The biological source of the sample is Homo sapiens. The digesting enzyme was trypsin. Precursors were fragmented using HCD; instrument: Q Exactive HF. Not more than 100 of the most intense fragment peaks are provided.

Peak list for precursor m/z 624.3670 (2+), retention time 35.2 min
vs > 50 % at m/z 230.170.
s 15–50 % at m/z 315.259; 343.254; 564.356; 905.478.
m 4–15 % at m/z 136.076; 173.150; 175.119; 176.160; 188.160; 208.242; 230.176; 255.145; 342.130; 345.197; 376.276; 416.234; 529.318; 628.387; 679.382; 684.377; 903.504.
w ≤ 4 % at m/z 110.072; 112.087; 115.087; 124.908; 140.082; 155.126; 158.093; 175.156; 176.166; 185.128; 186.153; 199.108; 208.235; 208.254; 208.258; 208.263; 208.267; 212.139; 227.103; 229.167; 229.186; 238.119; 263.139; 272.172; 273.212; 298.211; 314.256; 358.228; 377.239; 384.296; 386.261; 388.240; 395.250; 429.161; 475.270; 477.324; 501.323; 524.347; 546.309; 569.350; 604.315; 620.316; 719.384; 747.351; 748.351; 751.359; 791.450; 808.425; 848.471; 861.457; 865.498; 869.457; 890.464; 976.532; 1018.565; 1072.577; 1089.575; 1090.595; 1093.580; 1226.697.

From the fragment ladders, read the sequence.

The precursor appears at m/z 624.3670 with charge 2+; its neutral mass is 1246.719 Da.

Start at 19.018 (water plus a proton) and follow the y series from the C-terminus:
y1 376.276: +357.258 = K(+229.16)
y2 477.324: +101.048 = T
y3 564.356: +87.032 = S
y4 679.382: +115.026 = D
y5 808.425: +129.043 = E
y6 905.478: +97.053 = P
Delta (MH+ - last y): 342.25 = L/I with the terminal +229.16

b-ion ladder, read starting at the N-terminus, from a single proton (1.007):
b1 343.254: +342.247 = L/I with the terminal +229.16
b3 569.350: +226.096 = a gap that may be E + P (this step gives no order)
b4 684.377: +115.027 = D
Gap from the last b ion to MH+ - H2O: 545.34 = unidentified residues

Match: (tmt)-LPEDSTK(tmt), calculated mass 1246.717 Da. Caveat: nothing in these steps tells L from I.

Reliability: 99%
Fragment assignments: {"376.276": "y1", "477.324": "y2", "564.356": "y3", "679.382": "y4", "808.425": "y5", "905.478": "y6", "343.254": "b1", "569.350": "b3", "684.377": "b4", "315.259": "a1", "342.130": "internal PED", "429.161": "internal PEDS", "230.170": "cleaved tag"}